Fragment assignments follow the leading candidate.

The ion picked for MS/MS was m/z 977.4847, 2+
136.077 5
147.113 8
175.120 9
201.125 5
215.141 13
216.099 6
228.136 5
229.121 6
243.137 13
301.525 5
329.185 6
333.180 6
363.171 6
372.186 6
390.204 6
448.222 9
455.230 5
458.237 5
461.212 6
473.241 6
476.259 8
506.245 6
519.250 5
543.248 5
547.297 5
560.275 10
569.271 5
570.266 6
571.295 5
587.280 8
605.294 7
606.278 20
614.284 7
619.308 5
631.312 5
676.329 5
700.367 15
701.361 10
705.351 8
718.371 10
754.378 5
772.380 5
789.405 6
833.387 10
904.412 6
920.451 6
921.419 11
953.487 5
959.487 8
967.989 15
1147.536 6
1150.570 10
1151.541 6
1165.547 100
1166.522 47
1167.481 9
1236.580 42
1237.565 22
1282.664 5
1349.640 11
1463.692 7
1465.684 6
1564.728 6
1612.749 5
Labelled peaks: y1+ at 147.11, int EV-CO at 201.13, a2+ at 215.14, int TN at 216.10, int NL at 228.14, int EV at 229.12, b2+ at 243.14, int TNL at 329.19, y3+ at 333.18, b3-H2O+ at 372.19, b3+ at 390.20, y9++ at 461.21, b4-H2O+ at 473.24, y5+ at 519.25, int PFSEV at 560.28, b5-H2O+ at 587.28, b5+ at 605.29, y6+ at 606.28, b6-H2O+ at 700.37, b6-NH3+ at 701.36, y7+ at 705.35, b6+ at 718.37, b7-NH3+ at 772.38, b7+ at 789.41, y9+ at 921.42, y11-H2O+ at 1147.54, y11+ at 1165.55, y12+ at 1236.58, y13+ at 1349.64, y14+ at 1463.69, y15+ at 1564.73
Plausible peptides: {"EIFTNLAPFSEVSADGEK": 0.99}
Modified residues: none
Molecular formula: C87H132N20O31
Theoretical neutral mass: 1952.9367 Da
Explained intensity: 58%
Cleavages seen: 12 of 17
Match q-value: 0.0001
Precursor neutral mass: 1952.955 Da

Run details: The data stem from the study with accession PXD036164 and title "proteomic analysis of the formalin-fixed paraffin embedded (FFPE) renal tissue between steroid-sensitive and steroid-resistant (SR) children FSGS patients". Origin (species): Homo sapiens. Recorded for this sample: material: kidney biopsy, formalin-fixed paraffin-embedded; clinical group: focal segmental glomerulosclerosis (children). Peptides were generated by digestion with trypsin. Mass spectrometer: Q Exactive HF. Fragmentation method: HCD.